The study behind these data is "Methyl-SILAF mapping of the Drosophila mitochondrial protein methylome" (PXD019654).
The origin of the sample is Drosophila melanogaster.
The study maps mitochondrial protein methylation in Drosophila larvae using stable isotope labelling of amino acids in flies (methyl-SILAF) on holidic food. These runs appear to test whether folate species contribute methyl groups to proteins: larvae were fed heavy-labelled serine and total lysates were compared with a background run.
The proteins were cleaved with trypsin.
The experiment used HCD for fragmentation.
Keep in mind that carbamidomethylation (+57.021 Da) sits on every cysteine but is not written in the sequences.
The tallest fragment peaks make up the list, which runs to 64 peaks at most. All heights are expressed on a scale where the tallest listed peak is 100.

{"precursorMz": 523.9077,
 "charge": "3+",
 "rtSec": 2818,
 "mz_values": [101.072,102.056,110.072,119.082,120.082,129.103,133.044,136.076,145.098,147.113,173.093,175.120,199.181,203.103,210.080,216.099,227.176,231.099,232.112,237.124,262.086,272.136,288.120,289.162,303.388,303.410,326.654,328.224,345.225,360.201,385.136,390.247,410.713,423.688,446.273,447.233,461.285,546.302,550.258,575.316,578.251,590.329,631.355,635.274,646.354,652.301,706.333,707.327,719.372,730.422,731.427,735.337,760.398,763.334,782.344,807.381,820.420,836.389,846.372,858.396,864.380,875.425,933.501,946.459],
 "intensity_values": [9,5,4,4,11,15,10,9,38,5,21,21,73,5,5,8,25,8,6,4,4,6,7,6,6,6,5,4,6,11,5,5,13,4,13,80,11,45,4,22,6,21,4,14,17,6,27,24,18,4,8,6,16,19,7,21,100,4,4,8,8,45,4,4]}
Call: FRNCGQTCVSANR
P(correct): 99%
PTMs: only the fixed ones | Molecular formula: C61H100N24O21S2 | Calculated monoisotopic mass: 1568.6936 Da | Mass error: +4.9 ppm | Share of listed intensity explained: 33% | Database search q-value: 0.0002 | Protein match: Succinate-semialdehyde dehydrogenase (Ssadh, Q9VBP6) | Species: Drosophila melanogaster
Peak annotations:
101.072,immonium Q
120.082,immonium F
133.044,immonium C(cam)
175.120,y1
272.136,y2-NH3
289.162,y2
360.201,y3
423.688,b7-H2O++
447.233,y4
546.302,y5
550.258,a4
578.251,b4
635.274,b5
706.333,y6
735.337,a6
763.334,b6
807.381,y7
836.389,a7
846.372,b7-H2O
864.380,b7
Probably mixed in: LITEEASKR, charge 2, m/z 523.80; its peaks: b2 227.176, b3 328.224, y3 390.247, y4 461.285, y5 590.329, y6 719.372, y7 820.420, y8 933.501